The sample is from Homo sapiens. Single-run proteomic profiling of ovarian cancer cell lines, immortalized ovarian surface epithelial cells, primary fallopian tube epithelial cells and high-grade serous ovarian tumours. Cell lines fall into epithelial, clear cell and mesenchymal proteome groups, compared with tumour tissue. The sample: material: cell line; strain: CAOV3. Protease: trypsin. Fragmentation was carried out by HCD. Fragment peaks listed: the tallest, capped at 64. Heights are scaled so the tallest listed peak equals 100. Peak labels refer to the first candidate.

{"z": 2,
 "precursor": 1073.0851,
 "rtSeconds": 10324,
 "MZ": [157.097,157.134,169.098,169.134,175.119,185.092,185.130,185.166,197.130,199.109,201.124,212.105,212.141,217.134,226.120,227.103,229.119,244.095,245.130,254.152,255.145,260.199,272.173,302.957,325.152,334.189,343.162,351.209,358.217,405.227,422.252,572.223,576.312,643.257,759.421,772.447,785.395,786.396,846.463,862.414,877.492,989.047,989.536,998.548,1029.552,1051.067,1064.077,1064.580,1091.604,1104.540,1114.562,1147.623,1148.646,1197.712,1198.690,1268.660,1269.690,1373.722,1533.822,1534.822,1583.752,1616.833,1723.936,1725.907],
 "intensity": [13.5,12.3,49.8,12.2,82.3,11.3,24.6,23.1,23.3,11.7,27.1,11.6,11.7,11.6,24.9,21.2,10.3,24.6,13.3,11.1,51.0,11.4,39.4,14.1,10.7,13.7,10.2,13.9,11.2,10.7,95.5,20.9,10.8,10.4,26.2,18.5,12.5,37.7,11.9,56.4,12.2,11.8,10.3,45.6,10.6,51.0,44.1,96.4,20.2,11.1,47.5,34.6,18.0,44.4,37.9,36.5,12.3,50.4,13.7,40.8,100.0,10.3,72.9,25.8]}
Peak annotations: 169.10 b2, 169.13 internal-PV-CO, 175.12 y1, 197.13 internal-PV, 199.11 internal-TP, 217.13 internal-PF-CO, 226.12 internal-QP, 227.10 internal-PE, 245.13 internal-PF, 254.15 internal-GPV, 255.15 y2-NH3, 272.17 y2, 405.23 b4-NH3, 422.25 b4, 772.45 b8, 877.49 y7, 989.05 y18++, 998.55 b10, 1064.08 prec-H2O++, 1064.58 prec-NH3++, 1147.62 y10, 1268.66 b13, 1373.72 y12, 1723.94 y16
Best hit: APPRPGPVPEAAQPFLFTPR
Certainty: probable
Mods: none; Monoisotopic mass: 2144.1531 Da; Share of listed intensity explained: 50%; Measured neutral mass: 2144.156 Da; Residues the ladder does not order: A1-P2, P3-R4, P5-V8, P9-E10, A11-Q13, P14-T18